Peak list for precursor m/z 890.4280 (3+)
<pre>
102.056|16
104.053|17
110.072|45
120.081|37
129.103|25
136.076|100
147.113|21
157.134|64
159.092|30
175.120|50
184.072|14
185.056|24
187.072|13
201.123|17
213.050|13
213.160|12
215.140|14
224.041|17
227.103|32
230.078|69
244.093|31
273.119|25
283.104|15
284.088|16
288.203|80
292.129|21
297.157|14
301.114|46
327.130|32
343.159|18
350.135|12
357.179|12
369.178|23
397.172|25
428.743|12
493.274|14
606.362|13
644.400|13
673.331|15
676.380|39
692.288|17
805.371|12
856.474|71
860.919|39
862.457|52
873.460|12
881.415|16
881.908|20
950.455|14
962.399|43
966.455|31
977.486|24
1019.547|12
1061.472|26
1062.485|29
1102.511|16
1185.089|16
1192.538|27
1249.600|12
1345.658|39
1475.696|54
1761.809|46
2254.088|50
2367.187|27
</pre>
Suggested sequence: ENVYGEIYQLDPNDYPDEGVIVK 90%
Modified residues: none; Formula: C120H177N27O42; Precursor error: +2.9 ppm; Share of listed intensity explained: 27%; Protein: Ribosomal protein L11 methyltransferase (prmA, P54460); Protein positions: 43-65; Protein's organism: Bacillus subtilis; Precursor neutral mass: 2668.262 Da; Order taken from the database: E1-N2, Y4-E6, Y8-D11, P12-D14, P16-D17, E18-V22
Fragment ions:
| m/z | ion |
|---|---|
| 136.076 | immonium Y |
| 856.474 | y8 |
| 1345.658 | y12 |
| 327.130 | int(DPN) |
| 244.093 | b2 |
| 1192.538 | b10-NH3 |
| 129.103 | y1-H2O |
| 147.113 | y1 |
| 343.159 | b3 |
| 692.288 | b6 |
| 102.056 | a1 |
| 673.331 | y12++ |
| 644.400 | y6 |
| 428.743 | y8++ |
| 357.179 | int(QLD) |
| 1019.547 | y9 |
| 805.371 | b7 |
| 350.135 | int(YGE) |

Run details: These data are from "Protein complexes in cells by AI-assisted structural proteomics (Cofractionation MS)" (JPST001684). Species of origin: Bacillus subtilis subsp. subtilis str. 168. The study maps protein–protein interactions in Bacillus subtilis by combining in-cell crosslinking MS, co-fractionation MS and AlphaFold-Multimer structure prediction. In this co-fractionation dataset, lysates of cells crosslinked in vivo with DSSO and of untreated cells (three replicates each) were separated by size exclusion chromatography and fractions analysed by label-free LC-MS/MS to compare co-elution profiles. Sample details: strain: 168. Cleavage enzyme: trypsin. The mass spectrometer was Q Exactive.